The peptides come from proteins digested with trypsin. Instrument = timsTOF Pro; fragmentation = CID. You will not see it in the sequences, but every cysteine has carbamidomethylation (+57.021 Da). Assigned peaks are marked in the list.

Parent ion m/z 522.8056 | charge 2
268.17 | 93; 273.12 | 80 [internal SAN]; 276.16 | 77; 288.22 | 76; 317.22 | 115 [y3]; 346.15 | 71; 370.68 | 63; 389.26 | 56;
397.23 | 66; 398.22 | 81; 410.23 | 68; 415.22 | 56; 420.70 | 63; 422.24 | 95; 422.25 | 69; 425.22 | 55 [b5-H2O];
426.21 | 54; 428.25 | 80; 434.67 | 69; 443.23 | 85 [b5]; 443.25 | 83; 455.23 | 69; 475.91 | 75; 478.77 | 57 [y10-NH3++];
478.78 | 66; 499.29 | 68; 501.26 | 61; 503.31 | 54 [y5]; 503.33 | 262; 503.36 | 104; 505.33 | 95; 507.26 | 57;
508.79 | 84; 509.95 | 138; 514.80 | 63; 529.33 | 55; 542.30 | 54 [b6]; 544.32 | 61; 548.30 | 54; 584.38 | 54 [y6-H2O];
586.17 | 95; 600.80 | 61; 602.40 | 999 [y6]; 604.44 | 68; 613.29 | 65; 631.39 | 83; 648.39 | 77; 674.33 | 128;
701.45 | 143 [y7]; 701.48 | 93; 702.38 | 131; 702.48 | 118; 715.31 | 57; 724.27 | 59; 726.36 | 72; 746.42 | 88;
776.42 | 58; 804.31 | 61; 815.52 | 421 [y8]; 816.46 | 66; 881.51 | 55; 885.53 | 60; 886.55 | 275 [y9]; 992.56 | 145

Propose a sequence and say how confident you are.
ASANVVSVVAK
ID confidence: very high, 99%

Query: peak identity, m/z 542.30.
m/z 542.30 corresponds to b6, i.e. the first 6 residues (ASANVV), charge 1+.

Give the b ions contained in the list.
b5 and b6.

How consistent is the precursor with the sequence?
The m/z calculates to 522.8060, so the error is -0.8 ppm.

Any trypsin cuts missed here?
No.